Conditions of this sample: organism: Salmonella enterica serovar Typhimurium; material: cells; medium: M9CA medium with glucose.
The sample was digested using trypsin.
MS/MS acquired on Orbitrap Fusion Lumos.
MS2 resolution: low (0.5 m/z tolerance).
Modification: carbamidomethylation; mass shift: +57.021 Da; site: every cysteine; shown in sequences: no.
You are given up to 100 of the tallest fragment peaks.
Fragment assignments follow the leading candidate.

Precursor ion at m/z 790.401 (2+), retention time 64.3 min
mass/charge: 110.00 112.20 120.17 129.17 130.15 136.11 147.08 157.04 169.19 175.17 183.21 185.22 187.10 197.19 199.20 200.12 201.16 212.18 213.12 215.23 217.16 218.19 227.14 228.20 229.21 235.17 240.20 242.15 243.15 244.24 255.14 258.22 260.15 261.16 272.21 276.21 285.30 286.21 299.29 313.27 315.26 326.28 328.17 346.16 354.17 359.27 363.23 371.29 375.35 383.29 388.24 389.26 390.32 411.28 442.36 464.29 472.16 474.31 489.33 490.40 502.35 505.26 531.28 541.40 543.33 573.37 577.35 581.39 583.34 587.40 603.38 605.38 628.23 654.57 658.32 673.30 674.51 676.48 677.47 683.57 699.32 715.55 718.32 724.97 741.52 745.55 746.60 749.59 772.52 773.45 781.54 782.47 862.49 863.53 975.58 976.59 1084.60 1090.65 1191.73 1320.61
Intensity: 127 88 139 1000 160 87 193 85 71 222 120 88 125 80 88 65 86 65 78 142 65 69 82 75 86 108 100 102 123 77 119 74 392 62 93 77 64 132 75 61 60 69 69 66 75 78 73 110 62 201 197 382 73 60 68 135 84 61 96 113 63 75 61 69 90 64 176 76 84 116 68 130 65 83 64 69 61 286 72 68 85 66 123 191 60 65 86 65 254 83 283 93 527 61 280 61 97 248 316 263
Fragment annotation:
ion	m/z
y8	862.49
b2	260.15
b3	389.26
y11	1191.73
y6	676.48
p-18^2+	781.54
y9	975.58
y12	1320.61
y10	1090.65
y1	175.17
y13^2+	724.97
y5	577.35
y4	464.29
b5	605.38
b6	718.32
b2-17	243.15
b5-18 or y11-18^2+	587.40
b4	490.40
b3-18	371.29
b2-18	242.15
y2	276.21
y2-18	258.22
y3	363.23
b3 isotope	390.32
y6 isotope	677.47
y3-17	346.16
y9 isotope	976.59
y8 isotope	863.53
Proposed peptide: MKETDIADVLTSTR
Probability: 99%
Mods: none; Elemental formula: C65H114N18O25S; Backbone bonds with an ion: 12 of 13; Observed mass: 1578.787 Da; Order not fixed by the main ion series: A7-D8